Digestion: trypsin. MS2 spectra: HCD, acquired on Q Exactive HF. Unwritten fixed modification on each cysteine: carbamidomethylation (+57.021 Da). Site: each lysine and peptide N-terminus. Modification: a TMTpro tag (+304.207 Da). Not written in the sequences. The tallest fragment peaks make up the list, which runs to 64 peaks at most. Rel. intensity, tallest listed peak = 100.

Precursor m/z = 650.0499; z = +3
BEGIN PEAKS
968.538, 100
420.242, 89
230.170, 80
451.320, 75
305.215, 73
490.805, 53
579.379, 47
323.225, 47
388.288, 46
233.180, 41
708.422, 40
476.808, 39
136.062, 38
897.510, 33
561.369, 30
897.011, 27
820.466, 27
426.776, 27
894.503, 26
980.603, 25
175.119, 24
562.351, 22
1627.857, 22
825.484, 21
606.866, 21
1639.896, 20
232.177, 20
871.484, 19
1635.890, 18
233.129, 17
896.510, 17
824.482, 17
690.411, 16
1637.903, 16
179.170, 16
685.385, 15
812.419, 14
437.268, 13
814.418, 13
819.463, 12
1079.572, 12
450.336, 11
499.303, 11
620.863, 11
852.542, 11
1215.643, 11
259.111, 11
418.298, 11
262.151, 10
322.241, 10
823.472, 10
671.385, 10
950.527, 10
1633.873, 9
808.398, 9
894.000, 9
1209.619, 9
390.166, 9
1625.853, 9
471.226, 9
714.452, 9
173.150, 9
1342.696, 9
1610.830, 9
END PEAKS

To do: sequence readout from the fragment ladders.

Precursor at m/z 650.0499 and 3+, hence neutral mass 1947.128 Da.

From the C-terminus, the y series, with water plus one proton (19.018) as its origin:
y1 451.320: +432.302 = K(+304.21)
y2 579.379: +128.059 = Q
y3 708.422: +129.043 = E
y4 871.484: +163.062 = Y
y5 968.538: +97.054 = P
MH+ exceeds the last y ion by 979.60, corresponding to a gap (residues unknown)

Series: b; read from: N-terminus; start: a proton (1.007):
b1 420.242: +419.235 = D with the terminal +304.21
b2 852.542: +432.300 = K(+304.21)
b3 980.603: +128.061 = Q

For the matched peptide, DKQPYEQK, the calculated mass is 1947.125 Da.

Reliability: 0.99
Fragment ions: cleaved tag at 305.215, PYE internal at 390.166, b1 at 420.242, b2^2 at 426.776, y1 at 451.320, b3^2 at 490.805, y2-18 at 561.369, y2-17 at 562.351, y2 at 579.379, b5^2 at 620.863, b6^2 at 685.385, y3-18 at 690.411, y3 at 708.422, b2 at 852.542, y4 at 871.484, y5-18 at 950.527, y5 at 968.538, b3 at 980.603, y6-17 at 1079.572